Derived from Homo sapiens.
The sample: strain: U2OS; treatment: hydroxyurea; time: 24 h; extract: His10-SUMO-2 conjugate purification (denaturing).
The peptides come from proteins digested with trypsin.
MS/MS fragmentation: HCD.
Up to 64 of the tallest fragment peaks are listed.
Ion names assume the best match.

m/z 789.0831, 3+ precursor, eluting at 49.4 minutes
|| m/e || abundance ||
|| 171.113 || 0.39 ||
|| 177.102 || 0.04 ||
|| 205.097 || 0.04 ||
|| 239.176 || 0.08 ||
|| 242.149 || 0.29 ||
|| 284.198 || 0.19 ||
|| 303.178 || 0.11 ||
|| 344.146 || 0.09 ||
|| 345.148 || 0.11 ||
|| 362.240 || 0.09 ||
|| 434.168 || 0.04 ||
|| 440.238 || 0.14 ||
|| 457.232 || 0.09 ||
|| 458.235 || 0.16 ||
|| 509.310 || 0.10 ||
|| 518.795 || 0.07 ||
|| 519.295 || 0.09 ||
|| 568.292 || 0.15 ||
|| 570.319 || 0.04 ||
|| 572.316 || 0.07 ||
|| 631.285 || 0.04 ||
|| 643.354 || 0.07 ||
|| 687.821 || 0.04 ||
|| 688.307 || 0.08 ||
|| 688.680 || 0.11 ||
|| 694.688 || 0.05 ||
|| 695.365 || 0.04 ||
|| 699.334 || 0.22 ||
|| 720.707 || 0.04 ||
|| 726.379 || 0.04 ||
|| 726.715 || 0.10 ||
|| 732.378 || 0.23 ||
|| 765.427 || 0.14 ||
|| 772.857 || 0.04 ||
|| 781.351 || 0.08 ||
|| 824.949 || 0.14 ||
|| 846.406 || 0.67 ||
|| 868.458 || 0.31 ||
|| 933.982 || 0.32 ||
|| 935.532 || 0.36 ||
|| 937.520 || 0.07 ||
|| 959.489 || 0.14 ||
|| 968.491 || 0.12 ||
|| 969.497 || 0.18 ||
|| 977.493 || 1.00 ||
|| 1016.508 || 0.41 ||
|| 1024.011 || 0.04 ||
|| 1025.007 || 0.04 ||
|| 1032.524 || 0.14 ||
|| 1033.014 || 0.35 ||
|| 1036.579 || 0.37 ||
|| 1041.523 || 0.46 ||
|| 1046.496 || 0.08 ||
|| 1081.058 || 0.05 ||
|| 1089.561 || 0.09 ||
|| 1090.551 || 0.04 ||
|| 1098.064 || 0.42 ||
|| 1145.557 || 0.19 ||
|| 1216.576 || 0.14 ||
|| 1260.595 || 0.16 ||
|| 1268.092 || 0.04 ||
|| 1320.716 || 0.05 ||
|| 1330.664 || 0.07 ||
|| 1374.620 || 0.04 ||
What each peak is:
  362.240 y3 +SKK
  509.310 y4 +F
  765.427 y6 +QQ
  935.532 y8 +GI
  1036.579 y9 +T
  518.795 y9++
  1320.716 y12 +GNI
  824.949 y15++ +GRD
  868.458 y16++ +S
  933.982 y17++ +M
  977.493 y18++ +S
  1041.523 y19++ +Q
  694.688 y19+++
  1098.064 y20++ +L
  732.378 y20+++
  171.113 b2 +AV
  284.198 b3 +L
  1216.576 b12
  968.491 y18-H2O++
  1032.524 y19-H2O++
  1033.014 y19-NH3++
  1089.561 y20-NH3++
  457.232 b9-NH3++
  242.149 LQ internal
  434.168 QSMS internal
  519.295 y9++ iso1
Best candidate: AVLQSMSGRDGNITGIQQFSKK, 99%
Mods: none
Chemical formula: C100H169N31O33S
Calculated monoisotopic mass: 2364.2220 Da
Precursor error: +2.3 ppm
Bond coverage: 13 of 21
Taxon: Homo sapiens
Neutral mass: 2364.227 Da
Order taken from the database: A1-V2, G8-D10, G11-N12, G15-I16, S20-K22